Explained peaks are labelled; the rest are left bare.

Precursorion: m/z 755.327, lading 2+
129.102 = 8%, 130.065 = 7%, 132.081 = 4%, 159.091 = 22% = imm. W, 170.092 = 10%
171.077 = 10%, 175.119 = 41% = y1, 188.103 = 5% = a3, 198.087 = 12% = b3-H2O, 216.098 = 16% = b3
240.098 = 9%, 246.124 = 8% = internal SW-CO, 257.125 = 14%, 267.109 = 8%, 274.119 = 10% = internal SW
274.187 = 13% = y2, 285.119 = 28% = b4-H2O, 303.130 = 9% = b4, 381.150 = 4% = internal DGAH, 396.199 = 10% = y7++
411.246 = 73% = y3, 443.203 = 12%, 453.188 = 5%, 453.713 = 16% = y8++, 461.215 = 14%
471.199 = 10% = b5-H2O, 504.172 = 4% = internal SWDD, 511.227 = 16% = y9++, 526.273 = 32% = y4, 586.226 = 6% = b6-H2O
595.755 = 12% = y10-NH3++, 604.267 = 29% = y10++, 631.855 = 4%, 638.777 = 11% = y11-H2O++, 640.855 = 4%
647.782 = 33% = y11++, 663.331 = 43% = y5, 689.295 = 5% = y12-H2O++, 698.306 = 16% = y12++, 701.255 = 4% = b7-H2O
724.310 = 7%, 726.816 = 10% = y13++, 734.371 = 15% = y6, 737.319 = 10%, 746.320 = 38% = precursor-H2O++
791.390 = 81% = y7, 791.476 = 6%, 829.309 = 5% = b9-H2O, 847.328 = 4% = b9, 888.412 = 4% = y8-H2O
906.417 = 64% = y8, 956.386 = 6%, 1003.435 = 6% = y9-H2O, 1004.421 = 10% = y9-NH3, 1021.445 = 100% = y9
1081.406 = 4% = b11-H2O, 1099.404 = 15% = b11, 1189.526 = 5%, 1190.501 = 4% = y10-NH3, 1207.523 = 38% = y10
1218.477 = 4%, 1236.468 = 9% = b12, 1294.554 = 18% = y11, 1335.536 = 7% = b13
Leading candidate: GGTSWDDGAHDHVR - very high
Modifications: none
Cleavages seen: 13 of 13

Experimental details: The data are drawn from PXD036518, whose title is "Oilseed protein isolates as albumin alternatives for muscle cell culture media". Experimental condition: organism: Brassica napus; material: rapeseed protein isolate; extract: alkaline extraction, acid precipitation, soluble at pH 7.2, ultrafiltration 3 kDa. Digested with trypsin. Tandem mass spectra were obtained on Orbitrap Exploris 480 by means of HCD fragmentation.